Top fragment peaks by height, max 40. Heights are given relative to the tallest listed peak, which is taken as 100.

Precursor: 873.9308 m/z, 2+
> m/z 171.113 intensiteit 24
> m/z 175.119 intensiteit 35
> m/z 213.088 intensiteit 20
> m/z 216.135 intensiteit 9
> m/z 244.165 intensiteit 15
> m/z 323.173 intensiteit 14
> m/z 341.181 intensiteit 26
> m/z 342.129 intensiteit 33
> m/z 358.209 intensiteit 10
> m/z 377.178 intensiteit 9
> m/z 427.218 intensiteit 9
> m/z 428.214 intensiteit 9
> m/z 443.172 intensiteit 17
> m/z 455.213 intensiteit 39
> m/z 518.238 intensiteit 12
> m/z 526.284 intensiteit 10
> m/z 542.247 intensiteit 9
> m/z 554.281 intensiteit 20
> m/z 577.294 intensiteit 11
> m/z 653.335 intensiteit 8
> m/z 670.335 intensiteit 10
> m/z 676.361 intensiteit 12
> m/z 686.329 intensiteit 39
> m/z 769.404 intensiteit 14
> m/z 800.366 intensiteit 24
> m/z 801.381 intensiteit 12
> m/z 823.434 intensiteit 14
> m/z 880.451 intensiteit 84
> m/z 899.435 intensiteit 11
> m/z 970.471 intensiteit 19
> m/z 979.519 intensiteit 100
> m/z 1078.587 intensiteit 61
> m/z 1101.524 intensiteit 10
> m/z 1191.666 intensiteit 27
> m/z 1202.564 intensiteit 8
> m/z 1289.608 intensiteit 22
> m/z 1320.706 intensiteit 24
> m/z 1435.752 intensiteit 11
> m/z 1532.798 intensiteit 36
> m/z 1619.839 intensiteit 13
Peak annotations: y_2 at 244.165, y_3 at 358.209, y_4 at 518.238, y_6 at 686.329, y_7 at 800.366, y_8 at 899.435, y_9 at 970.471, y_10 at 1101.524, y_11 at 1202.564, y_12 at 1289.608, b_2 at 171.113, b_4-H2O at 341.181, int NPAC(cam) at 443.172
Call: GISTVSTMAVNPAC(cam)NPK, almost certain
Modified residues: carbamidomethylation on C14 | Elemental formula: C72H123N21O25S2 | Calculated mass: 1745.8440 Da | Precursor error: +1.7 ppm | Share of listed intensity explained: 27% | Backbone bonds with an ion: 11 of 16 | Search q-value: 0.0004 | Source protein: Extra-cytoplasmic Solute Receptor protein (bug, Q1LR19) | Taxon: Cupriavidus metallidurans | Peptide ends: one end was not made by the enzyme

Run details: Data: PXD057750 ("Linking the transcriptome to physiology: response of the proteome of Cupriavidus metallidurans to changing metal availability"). The sample comes from Cupriavidus metallidurans CH34. Recorded for this sample: medium: Tris-buffered mineral salt medium with sodium gluconate. Digestion enzyme: trypsin. Spectra were acquired by HCD fragmentation; the instrument was Orbitrap Exploris 480.